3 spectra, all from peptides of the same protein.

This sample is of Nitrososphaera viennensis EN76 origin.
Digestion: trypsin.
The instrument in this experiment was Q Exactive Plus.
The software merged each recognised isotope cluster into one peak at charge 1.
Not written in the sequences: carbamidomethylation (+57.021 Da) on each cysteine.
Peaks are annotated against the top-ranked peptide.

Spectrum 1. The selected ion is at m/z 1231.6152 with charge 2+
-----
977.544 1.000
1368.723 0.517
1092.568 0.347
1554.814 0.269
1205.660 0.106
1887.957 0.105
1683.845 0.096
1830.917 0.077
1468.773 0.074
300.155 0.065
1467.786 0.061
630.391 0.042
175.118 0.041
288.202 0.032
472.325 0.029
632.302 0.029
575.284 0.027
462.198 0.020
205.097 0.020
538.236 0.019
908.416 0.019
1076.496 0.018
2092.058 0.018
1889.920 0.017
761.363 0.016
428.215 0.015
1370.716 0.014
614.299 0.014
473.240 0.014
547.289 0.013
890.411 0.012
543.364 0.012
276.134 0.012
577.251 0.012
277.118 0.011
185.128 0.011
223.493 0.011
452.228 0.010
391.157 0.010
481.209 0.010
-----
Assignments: y1 +R at 175.118; y2 +L at 288.202; y4 +AI at 472.325; y5 +A at 543.364; y6 +S at 630.391; y9 +PSY at 977.544; y10 +D at 1092.568; y11 +I at 1205.660; y12 +Y at 1368.723; y13 +V at 1467.786; y14 +S at 1554.814; y15 +E at 1683.845; y16 +F at 1830.917; y17 +G at 1887.957; y19 +GF at 2092.058; b2 +LA at 185.128; b3 +D at 300.155; b5 +AG at 428.215; b6 +F at 575.284; b7 +G at 632.302; b9 +FE at 908.416; b7-H2O at 614.299; b8-H2O at 761.363; b9-H2O at 890.411; b11-H2O at 1076.496; a6 at 547.289; int. GF at 205.097; int. AGF at 276.134; int. FE at 277.118; int. FGFE at 481.209
Candidates, best first:
* LADAGFGFESVYIDPSYSAAILR	0.99

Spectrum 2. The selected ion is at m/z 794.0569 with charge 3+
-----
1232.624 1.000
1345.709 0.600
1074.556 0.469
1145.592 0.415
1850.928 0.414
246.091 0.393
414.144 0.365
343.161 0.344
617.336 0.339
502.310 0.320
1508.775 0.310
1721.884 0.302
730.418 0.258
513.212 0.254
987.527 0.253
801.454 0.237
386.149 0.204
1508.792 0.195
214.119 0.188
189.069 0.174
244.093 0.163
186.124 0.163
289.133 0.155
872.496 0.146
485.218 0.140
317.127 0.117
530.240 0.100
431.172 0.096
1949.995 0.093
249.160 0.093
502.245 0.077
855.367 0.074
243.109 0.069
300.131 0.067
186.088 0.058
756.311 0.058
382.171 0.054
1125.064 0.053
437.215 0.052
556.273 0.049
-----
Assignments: y4 at 502.310; y5 +D at 617.336; y6 +I at 730.418; y7 +A at 801.454; y8 +A at 872.496; y9 +D at 987.527; y10 +S at 1074.556; y11 +A at 1145.592; y12 +S at 1232.624; y13 +L at 1345.709; y14 +Y at 1508.775; y16 +NV at 1721.884; y17 +E at 1850.928; y18 +V at 1949.995; y22^2+ at 1125.064; b2 +MG at 189.069; b3 +G at 246.091; b4 +A at 317.127; b5 +N at 431.172; b6 +V at 530.240; b5-NH3 at 414.144; b6-NH3 at 513.212; b9-NH3 at 855.367; a4 at 289.133; a6 at 502.245; int. AN at 186.088; int. NV-CO at 186.124; int. NV at 214.119; int. GAN at 243.109; int. EN at 244.093; int. GGAN at 300.131; int. NVE at 343.161
Candidates, best first:
* MGGANVENVYLSASDAAIDQARK	0.99

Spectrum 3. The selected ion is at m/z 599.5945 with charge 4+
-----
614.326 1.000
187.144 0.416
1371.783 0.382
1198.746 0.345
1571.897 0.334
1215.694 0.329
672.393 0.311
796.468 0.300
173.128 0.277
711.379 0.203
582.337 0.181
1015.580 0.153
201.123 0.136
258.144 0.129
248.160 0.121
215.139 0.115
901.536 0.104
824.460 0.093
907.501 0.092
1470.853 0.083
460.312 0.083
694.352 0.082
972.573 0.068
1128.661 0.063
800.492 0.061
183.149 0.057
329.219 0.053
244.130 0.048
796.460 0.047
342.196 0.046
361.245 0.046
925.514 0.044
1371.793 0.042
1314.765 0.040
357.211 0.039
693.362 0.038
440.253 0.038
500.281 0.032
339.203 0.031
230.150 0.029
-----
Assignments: y2 +TK at 248.160; y3 +L at 361.245; y4 +V at 460.312; y6 +PD at 672.393; y7 +K at 800.492; y8 +T at 901.536; y9 +N at 1015.580; y10 +L at 1128.661; y11 +S at 1215.694; y12 +V at 1314.765; y13 +G at 1371.783; y14 +V at 1470.853; y15 +T at 1571.897; b2 +TL at 215.139; b4 +ER at 500.281; b5 +N at 614.326; b6 +P at 711.379; b7 +I at 824.460; b8 +T at 925.514; y2-H2O at 230.150; b6-H2O at 693.362; b6-NH3 at 694.352; b8-H2O at 907.501; a2 at 187.144; a7 at 796.468; int. TV-CO at 173.128; int. TV at 201.123; int. GVS at 244.130; int. TVG at 258.144; int. TVGV at 357.211; int. KPDV at 440.253
Candidates, best first:
* TLERNPITVGVSLNTKPDVLTK	0.99

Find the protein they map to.
DUF541 domain-containing protein (NVIE_006880, A0A060HH59).

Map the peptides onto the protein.
LADAGFGFESVYIDPSYSAAILR (173-195), TLERNPITVGVSLNTKPDVLTK (219-240), MGGANVENVYLSASDAAIDQARK (311-333).

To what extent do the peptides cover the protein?
The peptides cover 68 of the 413 residues, i.e. 16%.